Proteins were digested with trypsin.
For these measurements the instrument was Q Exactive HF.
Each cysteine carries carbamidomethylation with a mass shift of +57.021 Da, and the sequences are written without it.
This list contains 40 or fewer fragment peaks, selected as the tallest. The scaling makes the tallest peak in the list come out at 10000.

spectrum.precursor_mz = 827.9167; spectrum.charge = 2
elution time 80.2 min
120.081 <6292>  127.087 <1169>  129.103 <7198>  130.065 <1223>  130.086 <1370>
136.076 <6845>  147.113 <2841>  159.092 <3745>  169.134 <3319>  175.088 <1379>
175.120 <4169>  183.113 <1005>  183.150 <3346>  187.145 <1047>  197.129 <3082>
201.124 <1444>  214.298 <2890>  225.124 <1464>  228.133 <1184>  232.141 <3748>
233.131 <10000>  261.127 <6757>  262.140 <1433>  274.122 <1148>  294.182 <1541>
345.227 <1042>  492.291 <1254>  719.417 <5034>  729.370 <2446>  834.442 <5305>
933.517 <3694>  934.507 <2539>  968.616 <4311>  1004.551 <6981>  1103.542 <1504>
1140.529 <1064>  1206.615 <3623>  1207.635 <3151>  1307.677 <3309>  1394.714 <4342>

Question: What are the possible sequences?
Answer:
  M[Oxidation]LSTW[Oxidation]AVDNLFIGR, fairly high, 90%

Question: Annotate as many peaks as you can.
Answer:
y1 +R 175.120
y2 +G 232.141
y3 +I 345.227
y4 +F 492.291
y6 +NL 719.417
y7 +D 834.442
y8 +V 933.517
y9 +A 1004.551
y10 +W[Oxidation] 1206.615
y11 +T 1307.677
y12 +S 1394.714
b2 +M[Oxidation]L 261.127
b2-CH4SO 197.129
a2 233.131
internal-LS-H2O 183.113
internal-LS 201.124
internal-NL 228.133
imm(F) 120.081
imm(W) 159.092